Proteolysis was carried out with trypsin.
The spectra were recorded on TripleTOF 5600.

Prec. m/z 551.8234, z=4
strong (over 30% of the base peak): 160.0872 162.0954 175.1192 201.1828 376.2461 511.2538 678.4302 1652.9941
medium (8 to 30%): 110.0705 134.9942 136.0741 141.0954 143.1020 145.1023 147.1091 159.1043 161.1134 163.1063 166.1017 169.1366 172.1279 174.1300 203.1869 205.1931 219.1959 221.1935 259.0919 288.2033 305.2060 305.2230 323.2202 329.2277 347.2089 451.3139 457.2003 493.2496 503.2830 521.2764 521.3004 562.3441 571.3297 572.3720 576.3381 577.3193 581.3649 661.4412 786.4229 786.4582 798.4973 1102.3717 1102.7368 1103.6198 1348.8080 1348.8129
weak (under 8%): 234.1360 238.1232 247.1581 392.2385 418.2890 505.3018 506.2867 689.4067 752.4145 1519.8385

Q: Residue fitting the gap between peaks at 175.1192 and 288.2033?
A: A difference of 113.0841 is observed; it matches leucine or isoleucine (L/I), residue mass 113.0841.

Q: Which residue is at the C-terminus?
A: R = arginine.

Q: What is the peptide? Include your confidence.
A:
1. [iTRAQ8plex]-APVIDADK[iTRAQ8plex]PVSSQLR - near certain

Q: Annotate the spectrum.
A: 175.12 = y1 | 288.20 = y2 | 376.25 = b1 | 572.37 = b3 | 1519.84 = y11